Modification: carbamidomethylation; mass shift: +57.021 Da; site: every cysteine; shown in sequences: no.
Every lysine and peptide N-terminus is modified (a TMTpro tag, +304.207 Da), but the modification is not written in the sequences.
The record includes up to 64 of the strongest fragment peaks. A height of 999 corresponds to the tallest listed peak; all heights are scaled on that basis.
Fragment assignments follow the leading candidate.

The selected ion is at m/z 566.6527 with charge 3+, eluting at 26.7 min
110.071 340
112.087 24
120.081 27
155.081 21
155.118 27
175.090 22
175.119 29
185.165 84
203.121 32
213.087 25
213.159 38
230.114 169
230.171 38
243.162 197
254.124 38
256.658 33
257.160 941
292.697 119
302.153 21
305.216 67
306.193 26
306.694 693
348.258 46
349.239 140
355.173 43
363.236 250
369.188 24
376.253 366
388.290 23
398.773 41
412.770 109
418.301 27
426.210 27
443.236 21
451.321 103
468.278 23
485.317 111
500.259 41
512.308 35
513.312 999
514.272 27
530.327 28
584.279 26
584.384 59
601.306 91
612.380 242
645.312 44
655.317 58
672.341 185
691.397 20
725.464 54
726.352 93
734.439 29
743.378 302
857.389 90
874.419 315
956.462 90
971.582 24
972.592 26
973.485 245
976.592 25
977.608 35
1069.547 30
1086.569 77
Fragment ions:
imm H: 110.071
imm R-NH3: 112.087
int VI-CO: 185.165
y2-NH3: 213.087
int VI: 213.159
y2: 230.114
b2^2+: 257.160
int VMA: 302.153
intact tag: 305.216
b3^2+: 306.694
a1: 348.258
b4^2+: 363.236
y3-NH3: 369.188
b1: 376.253
b5^2+: 412.770
int ATNR: 443.236
a2: 485.317
y4: 500.259
b2: 513.312
y5-NH3: 584.279
a3: 584.384
y5: 601.306
b3: 612.380
y6-NH3: 655.317
y6: 672.341
b4: 725.464
y7-NH3: 726.352
y7: 743.378
y8-NH3: 857.389
y8: 874.419
y9-NH3: 956.462
y9: 973.485
y10-NH3: 1069.547
y10: 1086.569
Matches:
* AHVIVMAATNRPN, 99%
PTMs: only the fixed ones
Elemental formula: C67[13C]7H125N21[15N]2O20S
Calculated mass: 1696.9367 Da
Share of listed intensity explained: 83%
Bonds covered: 10 of 12
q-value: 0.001
From protein: Transitional endoplasmic reticulum ATPase (VCP, P55072)
Position in protein: 339-351
Species: Homo sapiens
Neutral mass: 1696.936 Da
Specificity: one end was not made by the enzyme
Order not shown by the fragments: N10-R11, P12-N13

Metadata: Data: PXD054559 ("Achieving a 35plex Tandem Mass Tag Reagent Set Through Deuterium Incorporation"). Organism(s): Homo sapiens. Experimental condition: material: cells. Digested with trypsin. Peptide fragmentation: HCD.